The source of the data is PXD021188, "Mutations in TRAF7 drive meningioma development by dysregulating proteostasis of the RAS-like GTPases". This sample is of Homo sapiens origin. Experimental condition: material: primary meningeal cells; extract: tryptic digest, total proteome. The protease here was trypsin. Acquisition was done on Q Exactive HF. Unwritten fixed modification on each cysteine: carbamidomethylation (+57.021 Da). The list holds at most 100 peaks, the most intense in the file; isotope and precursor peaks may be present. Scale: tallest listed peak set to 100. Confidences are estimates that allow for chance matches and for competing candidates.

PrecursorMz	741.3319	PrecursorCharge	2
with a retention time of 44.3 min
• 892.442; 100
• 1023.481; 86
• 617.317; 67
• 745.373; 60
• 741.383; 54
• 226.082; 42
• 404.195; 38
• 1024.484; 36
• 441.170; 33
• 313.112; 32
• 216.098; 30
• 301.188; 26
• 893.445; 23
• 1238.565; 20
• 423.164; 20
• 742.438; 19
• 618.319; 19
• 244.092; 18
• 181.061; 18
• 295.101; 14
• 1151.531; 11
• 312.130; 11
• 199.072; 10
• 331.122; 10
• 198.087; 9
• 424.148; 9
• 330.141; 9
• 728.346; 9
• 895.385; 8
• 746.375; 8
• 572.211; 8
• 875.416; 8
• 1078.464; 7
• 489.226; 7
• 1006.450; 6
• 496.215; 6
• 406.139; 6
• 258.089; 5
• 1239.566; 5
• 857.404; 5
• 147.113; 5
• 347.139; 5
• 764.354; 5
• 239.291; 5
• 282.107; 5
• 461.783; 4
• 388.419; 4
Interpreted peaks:
ion	m/z
y1	147.113
y3	404.195
y5	617.317
y6	745.373
y7	892.442
y8	1023.481
y9	1151.531
y10	1238.565
b2	244.092
b3	331.122
b9	1078.464
y6-NH3	728.346
y7-NH3	875.416
y8-NH3	1006.450
b2-H2O	226.082
b3-H2O	313.112
b4-H2O	441.170
b5-H2O	572.211
a2	216.098
internal PC	258.089
internal NSQ-H2O	312.130
internal NSQ	330.141
internal SQM	347.139
y5 isotope	618.319
y6 isotope	746.375
y7 isotope	893.445
y8 isotope	1024.484
y10 isotope	1239.566
What it could be: {"ENSQMFQGRPCK": 0.99}
Formula: C60H96N20O20S2 | Precursor mass error: -4.0 ppm | Protein match: Carboxypeptidase D (CPD, O75976) | Measured neutral mass: 1480.649 Da